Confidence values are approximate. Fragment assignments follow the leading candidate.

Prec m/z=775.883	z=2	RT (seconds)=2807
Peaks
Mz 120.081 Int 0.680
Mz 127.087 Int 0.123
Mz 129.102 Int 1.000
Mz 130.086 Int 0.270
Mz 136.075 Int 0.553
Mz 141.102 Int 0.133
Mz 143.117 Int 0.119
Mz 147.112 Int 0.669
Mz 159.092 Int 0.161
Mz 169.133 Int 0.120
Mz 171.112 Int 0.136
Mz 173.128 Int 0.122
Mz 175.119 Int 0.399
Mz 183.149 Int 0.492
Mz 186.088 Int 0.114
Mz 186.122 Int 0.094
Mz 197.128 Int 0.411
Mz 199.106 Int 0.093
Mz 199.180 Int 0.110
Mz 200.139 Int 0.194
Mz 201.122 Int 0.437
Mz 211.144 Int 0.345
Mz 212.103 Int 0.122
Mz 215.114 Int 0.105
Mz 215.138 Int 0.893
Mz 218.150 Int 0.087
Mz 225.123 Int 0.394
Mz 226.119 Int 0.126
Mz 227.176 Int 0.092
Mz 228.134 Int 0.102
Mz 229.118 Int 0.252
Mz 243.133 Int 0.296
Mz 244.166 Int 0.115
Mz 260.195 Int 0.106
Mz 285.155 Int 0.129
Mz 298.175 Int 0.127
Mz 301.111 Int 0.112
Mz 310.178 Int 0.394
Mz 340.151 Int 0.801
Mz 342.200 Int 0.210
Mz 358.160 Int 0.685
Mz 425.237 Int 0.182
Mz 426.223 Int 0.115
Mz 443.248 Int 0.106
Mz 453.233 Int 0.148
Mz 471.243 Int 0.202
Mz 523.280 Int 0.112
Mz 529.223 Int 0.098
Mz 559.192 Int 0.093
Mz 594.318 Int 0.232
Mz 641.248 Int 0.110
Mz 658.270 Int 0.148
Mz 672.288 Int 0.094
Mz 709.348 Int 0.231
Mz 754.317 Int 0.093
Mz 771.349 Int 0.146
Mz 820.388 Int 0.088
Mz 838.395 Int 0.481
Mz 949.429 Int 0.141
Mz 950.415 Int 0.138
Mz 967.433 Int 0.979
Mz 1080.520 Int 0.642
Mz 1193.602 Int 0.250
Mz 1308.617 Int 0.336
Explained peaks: y1-H2O 129.102 | y8 967.433 | a2 215.138 | b3-H2O 340.151 | b3 358.160 | y1 147.112 | y9 1080.520 | Y immonium 136.075 | y7 838.395 | int LD-CO 201.122 | b2-H2O 225.123 | y2 310.178 | y11 1308.617 | b2 243.133 | y1-NH3 130.086 | int LD 229.118 | y10 1193.602 | y5 594.318 | y6 709.348 | int LDL 342.200 | b4 471.243 | b4-H2O 453.233 | y8-H2O 949.429 | y8-NH3 950.415 | int ANV 285.155 | int AN 186.088 | int DAN 301.111 | y4 523.280 | int LL-CO 199.180 | a4 443.248 | int LL 227.176 | y7-H2O 820.388
Candidate: ELDLLEEDANVYK
Conf.: 99%
Not ruled out: n/a
PTMs: none | Order taken from the database: E1-L2, N10-V11

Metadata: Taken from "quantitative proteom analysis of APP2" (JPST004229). Taxon: Arabidopsis thaliana. Cleavage enzyme: trypsin. These are HCD spectra acquired on Orbitrap Exploris 480.